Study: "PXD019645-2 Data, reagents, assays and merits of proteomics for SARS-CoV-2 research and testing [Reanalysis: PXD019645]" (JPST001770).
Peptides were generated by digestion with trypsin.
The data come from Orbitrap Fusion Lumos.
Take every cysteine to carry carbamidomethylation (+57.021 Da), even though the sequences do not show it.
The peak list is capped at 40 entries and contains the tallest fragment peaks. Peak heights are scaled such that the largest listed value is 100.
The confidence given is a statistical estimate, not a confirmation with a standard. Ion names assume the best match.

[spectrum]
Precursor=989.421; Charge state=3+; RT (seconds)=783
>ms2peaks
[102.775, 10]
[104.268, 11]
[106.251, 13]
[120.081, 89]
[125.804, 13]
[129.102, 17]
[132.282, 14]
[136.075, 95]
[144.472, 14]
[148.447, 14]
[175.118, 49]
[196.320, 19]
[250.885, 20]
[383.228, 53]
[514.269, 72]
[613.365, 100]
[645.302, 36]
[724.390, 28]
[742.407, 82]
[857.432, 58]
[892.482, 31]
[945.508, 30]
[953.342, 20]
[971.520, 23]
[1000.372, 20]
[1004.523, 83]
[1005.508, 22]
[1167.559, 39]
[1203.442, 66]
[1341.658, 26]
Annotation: 613.365 y5, 136.075 imm Y, 120.081 imm F, 742.407 y6, 1203.442 b10, 857.432 y7, 175.118 y1, 1167.559 y9, 724.390 y6-H2O, 953.342 b8
ID: KYNDDSDDSYFTSSSSYFDEPVELR (fairly confident)
Modified residues: none | Chemical formula: C129H180N30O51 | Calculated mass: 2965.2414 Da | Observed mass: 2965.241 Da | Order taken from the database: K1-D8, S9-Y10, F11-S16, Y17-F18, P21-L24